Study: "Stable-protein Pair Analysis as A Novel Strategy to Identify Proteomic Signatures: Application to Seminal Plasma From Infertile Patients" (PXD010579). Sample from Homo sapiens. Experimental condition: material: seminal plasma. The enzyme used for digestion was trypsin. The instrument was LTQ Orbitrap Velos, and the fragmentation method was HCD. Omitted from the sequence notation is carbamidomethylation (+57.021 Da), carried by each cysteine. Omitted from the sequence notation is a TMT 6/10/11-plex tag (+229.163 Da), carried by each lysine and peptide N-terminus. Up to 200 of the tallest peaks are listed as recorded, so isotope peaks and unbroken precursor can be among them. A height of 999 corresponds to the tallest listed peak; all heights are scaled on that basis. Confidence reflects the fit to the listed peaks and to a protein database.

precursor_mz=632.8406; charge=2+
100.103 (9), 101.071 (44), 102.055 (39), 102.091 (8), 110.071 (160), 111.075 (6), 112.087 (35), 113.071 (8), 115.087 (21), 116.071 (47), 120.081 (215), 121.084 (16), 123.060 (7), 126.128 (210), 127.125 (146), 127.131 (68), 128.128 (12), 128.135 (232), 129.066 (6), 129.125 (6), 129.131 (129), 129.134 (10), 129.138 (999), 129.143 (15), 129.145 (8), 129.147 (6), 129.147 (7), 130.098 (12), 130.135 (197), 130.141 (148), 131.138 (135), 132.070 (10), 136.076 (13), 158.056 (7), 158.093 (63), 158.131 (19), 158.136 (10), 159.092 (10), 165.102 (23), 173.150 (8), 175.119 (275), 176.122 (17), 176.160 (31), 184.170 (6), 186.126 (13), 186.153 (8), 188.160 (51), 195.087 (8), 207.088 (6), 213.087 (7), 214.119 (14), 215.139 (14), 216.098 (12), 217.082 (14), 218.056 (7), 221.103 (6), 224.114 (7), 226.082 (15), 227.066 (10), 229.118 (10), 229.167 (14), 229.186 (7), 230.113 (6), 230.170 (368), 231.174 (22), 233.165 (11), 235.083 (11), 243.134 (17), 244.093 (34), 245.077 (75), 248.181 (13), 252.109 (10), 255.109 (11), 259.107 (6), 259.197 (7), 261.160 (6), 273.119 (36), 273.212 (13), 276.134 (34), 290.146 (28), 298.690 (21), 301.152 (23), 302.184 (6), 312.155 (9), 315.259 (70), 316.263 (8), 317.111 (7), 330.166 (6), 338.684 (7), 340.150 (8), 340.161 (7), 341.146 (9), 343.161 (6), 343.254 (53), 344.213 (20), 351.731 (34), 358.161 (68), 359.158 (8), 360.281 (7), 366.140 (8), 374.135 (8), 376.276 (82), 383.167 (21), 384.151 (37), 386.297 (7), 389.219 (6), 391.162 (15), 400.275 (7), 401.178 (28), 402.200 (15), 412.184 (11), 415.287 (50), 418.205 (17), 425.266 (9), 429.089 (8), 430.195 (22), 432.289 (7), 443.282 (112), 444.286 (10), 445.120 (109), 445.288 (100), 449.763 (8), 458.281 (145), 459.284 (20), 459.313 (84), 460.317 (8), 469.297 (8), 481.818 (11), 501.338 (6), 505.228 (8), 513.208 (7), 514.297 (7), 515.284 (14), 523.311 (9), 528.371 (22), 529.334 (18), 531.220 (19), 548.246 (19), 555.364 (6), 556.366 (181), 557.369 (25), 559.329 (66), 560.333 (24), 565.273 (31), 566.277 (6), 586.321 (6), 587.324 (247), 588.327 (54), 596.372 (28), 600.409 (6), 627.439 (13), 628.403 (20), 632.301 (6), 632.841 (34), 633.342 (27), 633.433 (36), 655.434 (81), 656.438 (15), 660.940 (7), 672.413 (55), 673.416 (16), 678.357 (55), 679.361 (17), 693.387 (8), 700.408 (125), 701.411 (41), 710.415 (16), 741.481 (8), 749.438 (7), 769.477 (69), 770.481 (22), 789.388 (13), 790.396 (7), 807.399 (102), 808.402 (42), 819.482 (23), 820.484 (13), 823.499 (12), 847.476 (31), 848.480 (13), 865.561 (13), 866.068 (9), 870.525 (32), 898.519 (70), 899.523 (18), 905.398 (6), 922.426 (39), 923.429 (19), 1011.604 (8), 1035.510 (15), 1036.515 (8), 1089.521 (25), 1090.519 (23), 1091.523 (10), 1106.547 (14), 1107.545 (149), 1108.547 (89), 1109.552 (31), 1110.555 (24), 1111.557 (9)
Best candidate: IDELFQDR
Assignment confidence: 99%
Molecular formula: C53[13C]4H90N13[15N]O18
Calculated mass: 1263.6662 Da
Matched intensity: 62%
Bonds covered: 7 of 7
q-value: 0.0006
Protein match: Clusterin (CLU, P10909)
Organism: Homo sapiens
Identified fragments: immonium Q 101.07; immonium E 102.06; immonium R-17 112.09; immonium F 120.08; immonium F 13C 121.08; reporter ion 126.13; reporter ion 127.13; reporter ion 127.13; reporter ion 128.13; reporter ion 128.14; reporter ion 129.13; reporter ion 129.13; reporter ion 129.13; reporter ion 129.14; reporter ion 129.14; reporter ion 129.15; reporter ion 130.14; reporter ion 130.14; reporter ion 131.14; y1-17 158.09; y1 175.12; y1 13C 176.12; cleaved tag 230.17; cleaved tag 13C 231.17; y2-17 273.12; y2 290.15; a1 315.26; a1 13C 316.26; internal DEL-18 340.15; b1 343.25; internal DEL 358.16; internal LFQ 389.22; internal FQD 391.16; y3-17 401.18; y3 418.21; b2 458.28; b2 13C 459.28; internal DELF 505.23; y4-17 548.25; a3 559.33; a3 13C 560.33; y4 565.27; y4 13C 566.28; b3 587.32; b3 13C 588.33; precursor^2+ 632.84; precursor^2+ 13C 633.34; a4 672.41; a4 13C 673.42; y5 678.36; y5 13C 679.36; b4 700.41; b4 13C 701.41; y6-18 789.39; y6-18 13C 790.40; y6 807.40; y6 13C 808.40; a5 819.48; a5 13C 820.48; b5 847.48; b5 13C 848.48; y7-17 905.40; y7 922.43; y7 13C 923.43